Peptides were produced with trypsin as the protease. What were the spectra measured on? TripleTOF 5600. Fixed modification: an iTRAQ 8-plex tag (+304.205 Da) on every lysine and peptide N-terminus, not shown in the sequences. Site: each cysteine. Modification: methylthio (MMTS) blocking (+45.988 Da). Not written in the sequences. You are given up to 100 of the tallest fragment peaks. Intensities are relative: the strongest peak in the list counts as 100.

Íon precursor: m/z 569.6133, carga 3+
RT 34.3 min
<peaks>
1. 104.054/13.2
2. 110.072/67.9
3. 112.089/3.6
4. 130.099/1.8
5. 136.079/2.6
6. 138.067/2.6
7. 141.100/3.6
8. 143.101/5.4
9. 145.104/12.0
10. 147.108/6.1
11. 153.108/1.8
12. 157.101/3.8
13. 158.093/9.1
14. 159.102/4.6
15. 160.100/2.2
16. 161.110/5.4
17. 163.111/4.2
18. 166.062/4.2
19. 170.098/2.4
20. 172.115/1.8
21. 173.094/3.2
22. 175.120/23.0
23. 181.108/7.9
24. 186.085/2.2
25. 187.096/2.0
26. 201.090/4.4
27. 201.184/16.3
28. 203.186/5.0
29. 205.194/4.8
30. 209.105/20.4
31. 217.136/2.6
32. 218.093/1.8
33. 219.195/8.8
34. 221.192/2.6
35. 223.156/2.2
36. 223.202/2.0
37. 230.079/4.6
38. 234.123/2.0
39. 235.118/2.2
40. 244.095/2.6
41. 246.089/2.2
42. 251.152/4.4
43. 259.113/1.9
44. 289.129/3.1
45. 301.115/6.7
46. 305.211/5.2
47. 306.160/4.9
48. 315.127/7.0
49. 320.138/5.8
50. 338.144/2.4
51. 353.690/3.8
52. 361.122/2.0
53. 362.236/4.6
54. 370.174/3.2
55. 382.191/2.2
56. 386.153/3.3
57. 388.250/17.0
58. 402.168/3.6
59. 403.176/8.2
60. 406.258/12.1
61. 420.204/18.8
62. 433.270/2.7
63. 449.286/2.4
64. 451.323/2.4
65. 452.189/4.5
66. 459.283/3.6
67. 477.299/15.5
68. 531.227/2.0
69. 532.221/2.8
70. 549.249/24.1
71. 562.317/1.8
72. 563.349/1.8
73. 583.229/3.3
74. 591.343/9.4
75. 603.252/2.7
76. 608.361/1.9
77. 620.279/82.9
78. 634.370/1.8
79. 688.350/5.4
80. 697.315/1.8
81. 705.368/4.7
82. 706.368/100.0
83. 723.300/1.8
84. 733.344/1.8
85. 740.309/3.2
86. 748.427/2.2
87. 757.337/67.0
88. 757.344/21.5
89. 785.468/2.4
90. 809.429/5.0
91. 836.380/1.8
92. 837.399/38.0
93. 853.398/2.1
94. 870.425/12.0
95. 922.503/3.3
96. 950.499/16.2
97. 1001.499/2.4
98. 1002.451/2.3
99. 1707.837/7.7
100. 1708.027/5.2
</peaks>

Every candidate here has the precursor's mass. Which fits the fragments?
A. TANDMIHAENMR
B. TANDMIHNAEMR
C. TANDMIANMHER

(A)
The matched b and y ions number 13 for A, 11 for B and 9 for C.

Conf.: very strong
Identified fragments: 104.054: M immonium; 110.072: H immonium; 158.093: y1-17; 173.094: internal AE-28; 175.120: y1; 181.108: internal HA-28; 201.090: internal AE; 209.105: internal HA; 223.156: internal IH-28; 230.079: internal ND; 244.095: internal EN; 251.152: internal IH; 289.129: y2-17; 301.115: internal AND; 305.211: cleaved tag; 306.160: y2; 361.122: internal NDM; 370.174: y6-18(2+); 382.191: internal MIH; 403.176: y3-17; 406.258: b1; 420.204: y3; 452.189: internal HAEN; 459.283: b2-18; 477.299: b2; 531.227: y4-18; 532.221: y4-17; 549.249: y4; 563.349: a3; 591.343: b3; 603.252: y5-17; 620.279: y5; 688.350: b4-18; 706.368: b4; 740.309: y6-17; 757.344: y6; 837.399: b5; 853.398: y7-17; 870.425: y7; 922.503: a6; 950.499: b6